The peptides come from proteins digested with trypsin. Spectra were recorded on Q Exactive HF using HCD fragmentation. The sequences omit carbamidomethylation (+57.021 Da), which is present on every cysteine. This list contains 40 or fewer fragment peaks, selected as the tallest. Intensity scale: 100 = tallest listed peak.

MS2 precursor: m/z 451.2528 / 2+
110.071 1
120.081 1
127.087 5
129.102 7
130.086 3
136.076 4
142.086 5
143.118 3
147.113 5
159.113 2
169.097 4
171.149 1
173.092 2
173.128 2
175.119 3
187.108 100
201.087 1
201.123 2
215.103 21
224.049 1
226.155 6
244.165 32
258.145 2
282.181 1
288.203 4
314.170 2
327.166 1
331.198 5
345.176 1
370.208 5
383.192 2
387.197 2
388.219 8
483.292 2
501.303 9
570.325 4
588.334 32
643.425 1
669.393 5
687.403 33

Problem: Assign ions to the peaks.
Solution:
y1 +K	147.11
y2 +P	244.17
y3 +S	331.20
y4 +G	388.22
y5 +L	501.30
y6 +S	588.33
y7 +V	687.40
b2 +DV	215.10
b3 +V	314.17
y1-H2O	129.10
y1-NH3	130.09
y2-H2O	226.16
y4-H2O	370.21
y5-H2O	483.29
y6-H2O	570.33
y7-H2O	669.39
b4-H2O	383.19
a2	187.11
internal-SL-CO	173.13
internal-SL	201.12
internal-SLG	258.15
internal-SLGS	345.18

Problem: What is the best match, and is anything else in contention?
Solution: DVVSLGSPK (near certain, 99%)

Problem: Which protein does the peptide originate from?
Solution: Chlorophyll a-b binding protein 3, chloroplastic (LHCB3, Q9S7M0, Arabidopsis thaliana), residues 31 to 39.

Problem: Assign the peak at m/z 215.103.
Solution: The ion b2 accounts for m/z 215.103: the first 2 residues (DV), charge 1+.

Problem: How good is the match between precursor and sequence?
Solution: Calculated m/z: 451.2531; error: -0.7 ppm.